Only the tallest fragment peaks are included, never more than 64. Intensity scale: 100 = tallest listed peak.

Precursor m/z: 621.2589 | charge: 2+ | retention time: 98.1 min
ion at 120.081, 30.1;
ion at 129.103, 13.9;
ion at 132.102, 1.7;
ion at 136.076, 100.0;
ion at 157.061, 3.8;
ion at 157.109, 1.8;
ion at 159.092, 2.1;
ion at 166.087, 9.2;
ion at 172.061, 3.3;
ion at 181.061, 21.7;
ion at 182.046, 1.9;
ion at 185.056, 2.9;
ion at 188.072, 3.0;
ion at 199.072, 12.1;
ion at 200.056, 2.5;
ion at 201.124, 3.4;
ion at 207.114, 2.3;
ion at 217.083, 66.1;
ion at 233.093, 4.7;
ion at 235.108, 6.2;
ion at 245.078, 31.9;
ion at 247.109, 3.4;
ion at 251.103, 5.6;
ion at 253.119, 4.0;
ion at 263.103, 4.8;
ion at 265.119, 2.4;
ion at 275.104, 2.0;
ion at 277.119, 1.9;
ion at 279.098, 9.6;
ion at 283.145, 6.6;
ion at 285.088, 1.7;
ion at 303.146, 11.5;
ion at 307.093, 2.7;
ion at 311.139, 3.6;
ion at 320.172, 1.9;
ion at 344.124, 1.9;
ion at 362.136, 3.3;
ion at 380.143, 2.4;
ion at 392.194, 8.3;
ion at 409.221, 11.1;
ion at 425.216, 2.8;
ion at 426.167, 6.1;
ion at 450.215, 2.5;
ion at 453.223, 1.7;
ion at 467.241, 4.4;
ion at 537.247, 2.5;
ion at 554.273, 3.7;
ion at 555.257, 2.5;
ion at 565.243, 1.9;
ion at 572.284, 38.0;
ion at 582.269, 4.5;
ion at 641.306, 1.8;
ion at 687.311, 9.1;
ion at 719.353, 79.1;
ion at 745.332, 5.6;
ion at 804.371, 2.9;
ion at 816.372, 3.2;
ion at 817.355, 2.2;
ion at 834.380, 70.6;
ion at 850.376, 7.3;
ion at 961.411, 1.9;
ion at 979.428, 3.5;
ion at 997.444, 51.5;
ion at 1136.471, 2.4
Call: DEYDFYRSF - firm, 99%
Modifications: none
Molecular formula: C58H72N12O19
Share of listed intensity explained: 79%
Cleavages seen: 7 of 8
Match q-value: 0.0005
Protein match: Exosome complex component 10 (EXOSC10, Q01780)
Measured neutral mass: 1240.503 Da
Order not shown by the fragments: D1-E2
What each peak is: imm. F 120.08; imm. Y 136.08; y1 166.09; a2 217.08; y2-H2O 235.11; b2 245.08; YD-CO internal 251.10; y2 253.12; DF internal 263.10; YD internal 279.10; FY-CO internal 283.15; FY internal 311.14; YR internal 320.17; a3 380.14; y3-NH3 392.19; y3 409.22; YDF internal 426.17; FYR internal 467.24; y4-H2O 554.27; y4-NH3 555.26; y4 572.28; DFYR internal 582.27; y5 719.35; y6-H2O 816.37; y6-NH3 817.36; y6 834.38; y7-H2O 979.43; y7 997.44

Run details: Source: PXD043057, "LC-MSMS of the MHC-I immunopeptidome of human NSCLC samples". The origin of the sample is Homo sapiens. Sample conditions: material: lung tumor tissue; clinical group: non-small cell lung carcinoma; extract: MHC class I immunoprecipitation (W6/32), eluted peptides. The peptides were not produced by a protease digestion step. Acquired on orbitrap.